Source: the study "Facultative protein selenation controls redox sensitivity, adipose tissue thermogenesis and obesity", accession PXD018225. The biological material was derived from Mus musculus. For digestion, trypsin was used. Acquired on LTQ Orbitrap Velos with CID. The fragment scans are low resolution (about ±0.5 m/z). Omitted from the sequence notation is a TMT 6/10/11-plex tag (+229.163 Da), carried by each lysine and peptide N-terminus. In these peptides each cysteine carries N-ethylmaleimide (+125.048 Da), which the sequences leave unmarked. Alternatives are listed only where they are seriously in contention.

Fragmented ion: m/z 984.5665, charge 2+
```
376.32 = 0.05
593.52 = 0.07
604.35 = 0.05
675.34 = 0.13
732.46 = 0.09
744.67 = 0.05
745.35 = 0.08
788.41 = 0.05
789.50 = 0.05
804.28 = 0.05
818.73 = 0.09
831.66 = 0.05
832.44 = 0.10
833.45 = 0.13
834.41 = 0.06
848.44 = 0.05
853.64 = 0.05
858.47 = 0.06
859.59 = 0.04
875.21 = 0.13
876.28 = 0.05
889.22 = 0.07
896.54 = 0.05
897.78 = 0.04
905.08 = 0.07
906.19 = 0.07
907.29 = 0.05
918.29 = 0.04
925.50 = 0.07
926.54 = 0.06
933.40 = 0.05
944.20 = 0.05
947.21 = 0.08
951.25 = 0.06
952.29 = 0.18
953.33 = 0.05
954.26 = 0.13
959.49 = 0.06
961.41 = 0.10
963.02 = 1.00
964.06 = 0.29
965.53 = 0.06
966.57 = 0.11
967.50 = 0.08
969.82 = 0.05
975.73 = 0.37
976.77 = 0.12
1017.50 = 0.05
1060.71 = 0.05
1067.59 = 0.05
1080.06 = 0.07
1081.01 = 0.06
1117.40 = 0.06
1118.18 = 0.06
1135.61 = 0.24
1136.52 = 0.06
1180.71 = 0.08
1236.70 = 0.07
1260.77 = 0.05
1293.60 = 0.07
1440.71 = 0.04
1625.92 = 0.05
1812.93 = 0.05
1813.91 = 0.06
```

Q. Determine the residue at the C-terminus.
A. It is lysine (K).

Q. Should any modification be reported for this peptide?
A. None.

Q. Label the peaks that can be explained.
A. 376.32 [y1]; 604.35 [y2]; 675.34 [y3]; 788.41 [y4]; 925.50 [y5]; 1135.61 [y7]; 1236.70 [y8]; 1440.71 [y10]; 732.46 [b5]; 833.45 [b6]; 1180.71 [b9]; 1293.60 [b10]; 975.73 [precursor-H2O++]; 1136.52 [y7 13C]

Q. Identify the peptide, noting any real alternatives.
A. ALNGFTPLHIACK 99%

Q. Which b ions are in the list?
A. b5, b6, b9 and b10.